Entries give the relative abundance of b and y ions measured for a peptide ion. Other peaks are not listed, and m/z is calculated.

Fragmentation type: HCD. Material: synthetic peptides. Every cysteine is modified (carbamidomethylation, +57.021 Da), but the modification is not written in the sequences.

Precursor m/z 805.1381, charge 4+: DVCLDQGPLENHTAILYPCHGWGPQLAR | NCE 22
910.778 (100) [y24^3] 829.750 (65) [y22^3] 948.473 (65) [y25^3]
375.133 (49) [b3] 1001.817 (47) [y26^3] 810.743 (28) [y21^3]
872.436 (28) [y23^3] 215.103 (19) [b2] 488.217 (14) [b4]
639.812 (9) [y11^2] 731.303 (9) [b6] 603.244 (7) [b5]
697.683 (7) [y18^3] 721.343 (5) [y12^2] 740.697 (5) [y19^3]
777.885 (5) [y13^2] 778.392 (5) [y20^3] 788.324 (5) [b7]
834.427 (5) [y14^2] 884.474 (5) [y8] 920.470 (5) [y16^2]
1278.616 (5) [y11] 869.946 (2) [y15^2] 1046.021 (2) [y18^2]

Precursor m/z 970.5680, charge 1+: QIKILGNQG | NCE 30
483.329 (100) [b4] 729.425 (73) [y7] 895.536 (51) [b8]
370.245 (47) [b3] 596.413 (40) [b5] 242.150 (26) [b2]
767.477 (26) [b7]

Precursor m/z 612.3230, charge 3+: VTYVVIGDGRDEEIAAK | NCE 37
147.113 (100) [y1] 686.857 (88) [y13^2] 218.150 (85) [y2]
201.123 (73) [b2] 1160.554 (61) [y11] 637.323 (58) [y12^2]
289.187 (55) [y3] 364.187 (52) [b3] 736.391 (50) [y14^2]
494.757 (48) [y9^2] 1273.638 (44) [y12] 580.781 (33) [y11^2]
988.506 (33) [y9] 817.923 (29) [y15^2] 1372.707 (28) [y13]
402.271 (22) [y4] 463.255 (21) [b4] 868.447 (10) [y16^2]
1103.533 (9) [y10] 660.356 (7) [y6] 1471.775 (6) [y14]
531.314 (4) [y5] 775.383 (4) [y7]

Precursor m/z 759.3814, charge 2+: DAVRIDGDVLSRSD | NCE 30
701.868 (100) [y13^2] 670.352 (37) [b6] 676.362 (34) [y6]
842.400 (33) [b8] 848.411 (33) [y8] 649.347 (17) [b12^2]
692.863 (17) [b13^2] 963.438 (10) [y9] 941.469 (8) [b9]
1076.522 (8) [y10] 1054.553 (6) [b10] 442.241 (5) [b4]
187.071 (4) [b2] 555.325 (4) [b5] 727.373 (4) [b7]
221.077 (3) [y2] 286.140 (3) [b3] 577.294 (3) [y5]
666.349 (3) [y12^2] 1141.585 (3) [b11] 464.210 (2) [y4]
616.815 (2) [y11^2] 377.178 (1) [y3]

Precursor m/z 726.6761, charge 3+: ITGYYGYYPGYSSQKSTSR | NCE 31
599.297 (100) [y11^2] 1197.586 (59) [y11] 680.828 (34) [y12^2]
790.871 (22) [y14^2] 215.139 (21) [b2] 872.402 (19) [y15^2]
880.448 (12) [y8] 982.445 (9) [y17^2] 450.231 (8) [y4]
1100.533 (8) [y10] 1360.649 (8) [y12] 550.770 (6) [y10^2]
793.416 (6) [y7] 272.160 (5) [b3] 762.360 (5) [y13^2]
435.224 (4) [b4] 578.326 (4) [y5] 1032.969 (4) [y18^2]
1043.512 (4) [y9] 706.384 (3) [y6] 1580.734 (3) [y14]
175.119 (2) [y1] 363.199 (2) [y3] 440.728 (2) [y8^2]
522.259 (2) [y9^2] 953.934 (2) [y16^2] 262.151 (1) [y2]
598.287 (1) [b5] 1523.713 (1) [y13]

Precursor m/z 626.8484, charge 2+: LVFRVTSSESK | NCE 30
1019.552 (100) [b9] 234.145 (96) [y2] 147.113 (41) [y1]
1106.584 (36) [b10] 1040.537 (21) [y9] 570.306 (16) [y10^2]
890.509 (16) [b8] 213.160 (12) [b2] 516.329 (9) [b4]
520.772 (9) [y9^2] 537.251 (9) [y5] 638.299 (9) [y6]
716.445 (9) [b6] 803.477 (8) [b7] 450.219 (6) [y4]
737.368 (6) [y7] 363.187 (5) [y3] 615.398 (3) [b5]
893.469 (2) [y8]

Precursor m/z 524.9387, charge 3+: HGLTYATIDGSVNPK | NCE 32
716.357 (100) [y7] 601.330 (46) [y6] 643.320 (38) [b6]
244.166 (32) [y2] 744.367 (30) [b7] 572.283 (26) [b5]
358.208 (16) [y3] 829.441 (16) [y8] 409.219 (11) [b4]
544.309 (10) [y5] 372.687 (8) [b7^2] 147.113 (7) [y1]
195.088 (6) [b2] 308.172 (6) [b3] 457.277 (6) [y4]
930.489 (6) [y9] 322.164 (3) [b6^2] 718.375 (1) [y14^2]

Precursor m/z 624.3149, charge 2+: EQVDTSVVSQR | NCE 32
891.453 (100) [y8] 990.521 (80) [y9] 776.426 (55) [y7]
675.378 (50) [y6] 489.278 (39) [y4] 258.108 (37) [b2]
390.210 (27) [y3] 175.119 (22) [y1] 588.346 (20) [y5]
303.178 (5) [y2]

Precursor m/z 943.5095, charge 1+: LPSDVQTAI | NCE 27
640.330 (100) [b6] 512.271 (76) [b5] 812.415 (73) [b8]
741.378 (50) [b7] 413.203 (41) [b4] 830.425 (31) [y8]
432.245 (18) [y4] 211.144 (13) [b2] 298.176 (8) [b3]
304.187 (3) [y3]